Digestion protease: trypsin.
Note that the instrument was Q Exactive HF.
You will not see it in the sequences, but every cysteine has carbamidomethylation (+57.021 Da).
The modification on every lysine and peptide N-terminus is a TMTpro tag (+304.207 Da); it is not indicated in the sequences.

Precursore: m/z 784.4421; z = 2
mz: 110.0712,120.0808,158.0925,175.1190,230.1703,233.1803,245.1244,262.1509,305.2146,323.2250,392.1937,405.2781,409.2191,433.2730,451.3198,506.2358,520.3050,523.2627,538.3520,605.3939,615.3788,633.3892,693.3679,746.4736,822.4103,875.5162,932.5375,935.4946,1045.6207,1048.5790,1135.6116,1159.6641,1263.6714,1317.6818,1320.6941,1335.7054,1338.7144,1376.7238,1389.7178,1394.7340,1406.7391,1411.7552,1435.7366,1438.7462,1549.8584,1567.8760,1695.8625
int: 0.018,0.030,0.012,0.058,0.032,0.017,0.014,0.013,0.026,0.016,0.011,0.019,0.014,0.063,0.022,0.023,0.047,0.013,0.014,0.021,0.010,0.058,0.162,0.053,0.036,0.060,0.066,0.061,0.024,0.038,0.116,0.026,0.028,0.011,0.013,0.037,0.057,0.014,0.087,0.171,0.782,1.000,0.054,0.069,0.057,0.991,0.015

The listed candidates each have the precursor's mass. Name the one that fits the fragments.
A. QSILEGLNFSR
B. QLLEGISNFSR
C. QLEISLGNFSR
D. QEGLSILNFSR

A; QSILEGLNFSR. Matches among the b and y ions: 17 for A, 8 for B, 10 for C and 9 for D.

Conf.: very high
Fragment annotation: 120.0808: immonium F; 158.0925: y1-NH3; 175.1190: y1; 245.1244: y2-NH3; 262.1509: y2; 305.2146: cleaved tag; 392.1937: y3-NH3; 405.2781: a1; 409.2191: y3; 433.2730: b1; 506.2358: y4-NH3; 520.3050: b2; 523.2627: y4; 605.3939: a3; 615.3788: b3-H2O; 633.3892: b3; 693.3679: y6; 746.4736: b4; 822.4103: y7; 875.5162: b5; 932.5375: b6; 935.4946: y8; 1045.6207: b7; 1048.5790: y9; 1135.6116: y10; 1159.6641: b8; 1567.8760: parent